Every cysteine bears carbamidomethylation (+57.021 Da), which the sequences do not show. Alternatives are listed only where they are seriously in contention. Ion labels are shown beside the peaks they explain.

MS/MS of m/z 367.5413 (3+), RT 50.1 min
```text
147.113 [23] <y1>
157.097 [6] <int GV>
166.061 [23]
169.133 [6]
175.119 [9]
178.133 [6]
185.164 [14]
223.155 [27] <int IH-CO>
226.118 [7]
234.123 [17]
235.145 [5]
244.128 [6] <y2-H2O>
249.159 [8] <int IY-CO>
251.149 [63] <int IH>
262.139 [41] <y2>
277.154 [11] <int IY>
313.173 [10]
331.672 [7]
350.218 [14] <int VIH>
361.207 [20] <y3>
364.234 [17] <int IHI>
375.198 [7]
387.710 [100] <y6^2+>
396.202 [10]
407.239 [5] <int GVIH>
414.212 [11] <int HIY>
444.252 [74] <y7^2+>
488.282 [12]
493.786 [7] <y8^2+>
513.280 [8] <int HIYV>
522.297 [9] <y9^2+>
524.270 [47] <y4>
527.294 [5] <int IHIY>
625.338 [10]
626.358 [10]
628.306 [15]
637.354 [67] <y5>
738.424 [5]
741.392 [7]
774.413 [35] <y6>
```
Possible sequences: {"GGVIHIYVDK": 0.99}
Modifications: none; Formula: C51H81N13O14; Mass error: -0.5 ppm; Cleavages seen: 9 of 9; From protein: RNA-binding protein 39 (RBM39, Q14498); Neutral mass: 1099.602 Da

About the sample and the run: Species: Homo sapiens. Fragment ions were generated by HCD.